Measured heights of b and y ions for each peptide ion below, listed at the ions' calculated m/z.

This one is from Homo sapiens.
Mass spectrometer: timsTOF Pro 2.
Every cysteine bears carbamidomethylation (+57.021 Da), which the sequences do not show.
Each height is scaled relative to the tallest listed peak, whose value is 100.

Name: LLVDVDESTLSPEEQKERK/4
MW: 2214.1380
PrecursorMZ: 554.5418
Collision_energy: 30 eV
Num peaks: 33
227.175 20 b2
280.679 11 y4^2
303.214 7 y2
326.244 1 b3
432.257 11 y3
441.271 10 b4
473.751 8 y7^2
522.278 40 y8^2
540.339 6 b5
560.352 4 y4
565.794 100 y9^2
622.336 14 y10^2
655.366 8 b6
672.859 23 y11^2
688.410 7 y5
716.376 14 y12^2
780.897 12 y13^2
784.409 11 b7
817.453 17 y6
838.410 9 y14^2
871.441 7 b8
887.945 10 y15^2
892.452 4 b16^2
945.458 16 y16^2
946.495 6 y7
972.488 4 b9
1043.548 13 y8
1051.534 6 y18^2
1085.573 5 b10
1130.580 6 y9
1243.664 5 y10
1344.712 7 y11
1560.786 4 y13

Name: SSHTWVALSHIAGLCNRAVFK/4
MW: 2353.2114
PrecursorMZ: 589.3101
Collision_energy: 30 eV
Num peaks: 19
294.181 68 y2
413.178 52 b4
504.276 78 y8^2
553.773 76 b10^2
568.306 78 y10^2
610.315 51 b11^2
624.848 95 y11^2
674.344 76 b13^2
693.377 61 y12^2
698.326 48 b6
769.363 22 b7
793.435 81 y14^2
828.954 66 y15^2
878.488 100 y16^2
882.447 73 b8
894.461 55 y7
969.479 51 b9
1064.567 74 y9
1135.604 75 y10

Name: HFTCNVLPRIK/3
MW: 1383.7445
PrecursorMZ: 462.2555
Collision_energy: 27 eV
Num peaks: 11
260.197 50 y2
330.632 72 b5^2
386.182 70 b3
513.351 98 y4
546.213 43 b4
550.816 100 y9^2
563.285 84 b9^2
624.350 59 y10^2
626.435 86 y5
725.503 59 y6
759.324 15 b6

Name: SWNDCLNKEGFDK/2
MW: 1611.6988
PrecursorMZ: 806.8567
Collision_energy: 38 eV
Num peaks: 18
262.140 33 y2
274.119 100 b2
388.162 4 b3
466.230 82 y4
503.188 53 b4
595.272 42 y5
723.367 22 y6
776.303 21 b6
837.410 4 y7
890.346 26 b7
950.494 32 y8
1018.441 21 b8
1110.525 63 y9
1204.505 19 b10
1225.552 26 y10
1339.595 29 y11
1351.574 25 b11
1466.600 17 b12

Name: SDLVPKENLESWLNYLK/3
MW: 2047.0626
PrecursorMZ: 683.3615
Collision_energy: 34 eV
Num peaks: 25
203.066 35 b2
260.197 35 y2
316.150 36 b3
385.208 41 b7^2
415.219 32 b4
423.260 34 y3
537.303 19 y4
606.809 29 b11^2
650.387 37 y5
768.906 25 y12^2
769.409 25 b7
813.412 41 b14^2
817.433 100 y13^2
836.466 22 y6
866.967 22 y14^2
883.452 27 b8
923.499 48 y7
923.509 58 y15^2
981.023 32 y16^2
996.536 22 b9
1052.541 25 y8
1165.625 11 y9
1212.611 13 b11
1279.668 12 y10
1633.858 20 y13

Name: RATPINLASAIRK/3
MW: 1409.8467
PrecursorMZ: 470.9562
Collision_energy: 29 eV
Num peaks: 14
270.169 33 b5^2
303.214 24 y2
329.193 34 b3
416.298 14 y3
426.246 58 b4
487.335 28 y4
539.330 52 b5
574.367 58 y5
645.404 100 y6
653.373 69 b6
758.488 33 y7
766.457 22 b7
837.494 18 b8
872.531 19 y8

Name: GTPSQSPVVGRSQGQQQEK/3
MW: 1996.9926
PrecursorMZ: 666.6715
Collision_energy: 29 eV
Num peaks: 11
343.161 91 b4
558.252 45 b6
573.286 61 y10^2
672.355 67 y12^2
720.881 100 y13^2
764.397 87 y14^2
828.427 72 y15^2
853.441 34 b9
871.943 76 y16^2
920.469 69 y17^2
926.451 9 b18^2

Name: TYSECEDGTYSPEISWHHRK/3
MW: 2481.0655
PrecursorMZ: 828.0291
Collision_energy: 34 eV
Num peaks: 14
265.118 47 b2
352.150 60 b3
481.193 46 b4
638.831 99 y10^2
770.266 35 b6
799.397 50 y13^2
856.911 60 y14^2
921.432 100 y15^2
963.527 34 y7
1001.447 62 y16^2
1043.362 29 b9
1065.969 34 y17^2
1109.484 98 y18^2
1276.655 12 y10